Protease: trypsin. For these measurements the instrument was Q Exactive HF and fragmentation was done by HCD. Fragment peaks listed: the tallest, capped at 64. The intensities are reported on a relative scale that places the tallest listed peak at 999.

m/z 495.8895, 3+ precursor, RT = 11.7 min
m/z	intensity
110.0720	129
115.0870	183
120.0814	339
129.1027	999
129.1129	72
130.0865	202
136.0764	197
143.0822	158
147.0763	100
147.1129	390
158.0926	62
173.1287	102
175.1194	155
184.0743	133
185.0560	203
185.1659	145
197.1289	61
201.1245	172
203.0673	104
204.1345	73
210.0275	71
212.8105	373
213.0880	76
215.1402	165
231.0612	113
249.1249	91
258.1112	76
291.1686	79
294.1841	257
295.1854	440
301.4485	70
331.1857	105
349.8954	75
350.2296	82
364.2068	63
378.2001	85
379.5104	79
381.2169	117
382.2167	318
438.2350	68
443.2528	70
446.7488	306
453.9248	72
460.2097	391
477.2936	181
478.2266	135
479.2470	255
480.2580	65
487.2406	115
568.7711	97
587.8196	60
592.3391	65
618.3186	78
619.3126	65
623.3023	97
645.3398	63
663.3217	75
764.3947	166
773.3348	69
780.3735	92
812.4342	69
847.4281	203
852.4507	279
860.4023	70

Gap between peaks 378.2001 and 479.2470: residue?
The gap equals 101.0469 and corresponds to threonine (T), which has a residue mass of 101.0477.

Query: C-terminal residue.
Lysine (K).

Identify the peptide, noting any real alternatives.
{"DDDC[Carbamidomethyl]KPYITSSGK": "high, 99%"}

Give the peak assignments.
  129.1027 y1-H2O
  130.0865 y1-NH3
  136.0764 Y immonium
  147.1129 y1
  203.0673 a2
  204.1345 y2
  231.0612 b2
  291.1686 y3
  378.2001 y4
  479.2470 y5
  592.3391 y6
  852.4507 y8

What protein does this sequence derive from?
Protein shisa-5 (shisa10.1, Q1LXB2), residues 22 to 34.

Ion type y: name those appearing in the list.
y1, y2, y3, y4, y5, y6 and y8.